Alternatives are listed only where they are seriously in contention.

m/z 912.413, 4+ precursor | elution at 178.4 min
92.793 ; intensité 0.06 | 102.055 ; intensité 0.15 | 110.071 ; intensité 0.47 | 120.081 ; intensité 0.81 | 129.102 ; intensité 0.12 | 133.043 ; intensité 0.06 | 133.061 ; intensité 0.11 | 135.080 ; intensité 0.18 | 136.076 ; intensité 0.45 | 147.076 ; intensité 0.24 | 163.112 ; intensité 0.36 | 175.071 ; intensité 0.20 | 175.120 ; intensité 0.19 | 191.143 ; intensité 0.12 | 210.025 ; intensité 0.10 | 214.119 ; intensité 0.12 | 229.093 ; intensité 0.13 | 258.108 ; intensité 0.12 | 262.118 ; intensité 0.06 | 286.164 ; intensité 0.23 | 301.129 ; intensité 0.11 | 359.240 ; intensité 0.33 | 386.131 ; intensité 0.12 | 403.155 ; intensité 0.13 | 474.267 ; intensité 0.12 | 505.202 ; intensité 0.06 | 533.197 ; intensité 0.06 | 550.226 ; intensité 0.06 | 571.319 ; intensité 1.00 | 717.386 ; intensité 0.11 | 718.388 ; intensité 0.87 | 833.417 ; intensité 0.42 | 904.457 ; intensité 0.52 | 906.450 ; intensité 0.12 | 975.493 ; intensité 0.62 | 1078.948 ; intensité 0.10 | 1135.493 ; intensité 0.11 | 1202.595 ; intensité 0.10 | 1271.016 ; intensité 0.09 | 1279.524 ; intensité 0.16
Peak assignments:
102.055  imm E
110.071  imm H
120.081  imm F
136.076  imm Y
147.076  a2
175.071  b2
175.120  y1
229.093  int. NN
258.108  int. AAD
262.118  int. NF
286.164  y5²⁺
301.129  int. YH
359.240  y3
386.131  b4-NH3
403.155  b4
474.267  y4
533.197  b5-NH3
550.226  b5
571.319  y5
718.388  y6
833.417  y7
904.457  y8
975.493  y9
1271.016  b22-NH3²⁺
1279.524  b22²⁺
Matches:
- SSNNFNYGAYHSLEAIYHEMDNIAADFPDLAR isolated at M+1 - 85%
- none of these - 15%
Mods: none; Chemical formula: C161H229N43O53S; Calculated mass: 3644.6267 Da; Matched intensity: 81%; Protein: Carboxypeptidase A4 (CPA4, Q9UI42); Species: Homo sapiens

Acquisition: Species: Homo sapiens. Proteins were subjected to digestion with trypsin. For these spectra the fragmentation method was HCD.